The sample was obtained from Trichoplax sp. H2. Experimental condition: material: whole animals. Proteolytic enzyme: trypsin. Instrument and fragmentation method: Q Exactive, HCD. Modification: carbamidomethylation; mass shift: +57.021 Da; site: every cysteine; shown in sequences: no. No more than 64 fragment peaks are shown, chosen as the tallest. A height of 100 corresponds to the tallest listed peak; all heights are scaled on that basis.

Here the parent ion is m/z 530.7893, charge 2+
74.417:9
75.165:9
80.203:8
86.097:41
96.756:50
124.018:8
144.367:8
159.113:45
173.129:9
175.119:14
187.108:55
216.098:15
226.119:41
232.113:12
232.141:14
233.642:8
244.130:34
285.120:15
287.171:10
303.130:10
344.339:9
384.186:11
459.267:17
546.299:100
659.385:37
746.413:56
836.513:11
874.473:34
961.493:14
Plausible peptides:
1. VSGASISVQGR, firm
Modified residues: none
Precursor mass error: -3.0 ppm
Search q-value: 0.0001
From protein: Peptidase M14 domain-containing protein (TRIADDRAFT_35864, B3RVR7)
Precursor neutral mass: 1059.564 Da
Fragment matches:
| m/z | ion |
|---|---|
| 86.097 | L/I immonium |
| 159.113 | a2 |
| 175.119 | y1 |
| 187.108 | b2 |
| 216.098 | internal SGA |
| 226.119 | b3-H2O |
| 232.141 | y2 |
| 244.130 | b3 |
| 303.130 | internal SGAS |
| 384.186 | b5-H2O |
| 459.267 | y4 |
| 546.299 | y5 |
| 659.385 | y6 |
| 746.413 | y7 |
| 874.473 | y9 |